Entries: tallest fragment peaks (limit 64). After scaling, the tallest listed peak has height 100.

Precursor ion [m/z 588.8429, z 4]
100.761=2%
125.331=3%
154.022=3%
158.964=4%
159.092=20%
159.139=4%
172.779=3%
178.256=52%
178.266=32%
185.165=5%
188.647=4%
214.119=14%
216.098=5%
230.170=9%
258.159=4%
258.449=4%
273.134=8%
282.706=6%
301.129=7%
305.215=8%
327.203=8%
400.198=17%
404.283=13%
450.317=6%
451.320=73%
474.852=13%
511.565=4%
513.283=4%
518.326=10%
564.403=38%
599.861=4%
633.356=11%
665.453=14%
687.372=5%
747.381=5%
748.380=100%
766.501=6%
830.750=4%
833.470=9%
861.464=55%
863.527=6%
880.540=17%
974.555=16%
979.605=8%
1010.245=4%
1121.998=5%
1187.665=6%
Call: [TMTpro]-VNDDIIVNWVNTTLK[TMTpro] (prob. 99%)
Modifications: a TMTpro tag on the N-terminus and a TMTpro tag on K15 | Chemical formula: C94[13C]14H176N22[15N]4O31 | Theoretical neutral mass: 2351.3346 Da | Error: +3.4 ppm | Intensity explained: 72% | Bonds covered: 13 of 14 | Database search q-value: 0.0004 | Observed mass: 2351.342 Da
Ions assigned:
W immonium	159.09
internal-VN	214.12
internal-NT	216.10
internal-NW-CO	273.13
y2²⁺	282.71
internal-NW	301.13
tag ion	305.22
internal-IVN	327.20
internal-VNW	400.20
b1	404.28
y1	451.32
internal-IVNW	513.28
b2	518.33
y2	564.40
b3	633.36
y3	665.45
b4	748.38
y4	766.50
a5	833.47
b5	861.46
y5	880.54
b6	974.56
y6	979.61
b8	1187.67

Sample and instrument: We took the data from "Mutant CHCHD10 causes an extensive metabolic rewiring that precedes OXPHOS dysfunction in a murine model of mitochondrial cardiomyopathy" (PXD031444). The sample was sourced from Mus musculus. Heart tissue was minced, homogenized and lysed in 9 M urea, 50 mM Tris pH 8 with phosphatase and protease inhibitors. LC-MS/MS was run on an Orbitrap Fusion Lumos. Experimental condition: material: heart. Protein digestion was performed with trypsin. MS2 spectra: HCD, acquired on Orbitrap Fusion Lumos.